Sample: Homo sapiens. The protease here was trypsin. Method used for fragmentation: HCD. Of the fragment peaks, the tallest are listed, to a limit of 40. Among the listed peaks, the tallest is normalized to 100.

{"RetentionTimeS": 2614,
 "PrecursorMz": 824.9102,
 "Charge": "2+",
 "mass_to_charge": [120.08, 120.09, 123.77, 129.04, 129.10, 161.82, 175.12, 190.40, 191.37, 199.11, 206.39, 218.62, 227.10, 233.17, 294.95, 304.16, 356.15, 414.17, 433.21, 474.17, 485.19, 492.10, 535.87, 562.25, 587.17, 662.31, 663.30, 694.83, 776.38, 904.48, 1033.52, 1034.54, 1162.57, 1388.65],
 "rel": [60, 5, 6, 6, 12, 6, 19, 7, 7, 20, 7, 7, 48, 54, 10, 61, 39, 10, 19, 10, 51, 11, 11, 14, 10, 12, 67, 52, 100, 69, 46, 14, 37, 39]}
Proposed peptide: FLPEEEKLTEQ(deam)ER, 99%
Chemical formula: C72H113N17O27; Calculated monoisotopic mass: 1647.7992 Da; Protein's organism: Homo sapiens; Neutral mass: 1647.806 Da
Fragment assignments: 120.08 [immonium F], 175.12 [y1], 199.11 [internal PE-28], 227.10 [internal PE], 233.17 [a2], 304.16 [y2], 356.15 [internal PEE], 433.21 [y3], 485.19 [internal PEEE], 562.25 [y4], 663.30 [y5], 694.83 [y11(2+)], 776.38 [y6], 904.48 [y7], 1033.52 [y8], 1162.57 [y9]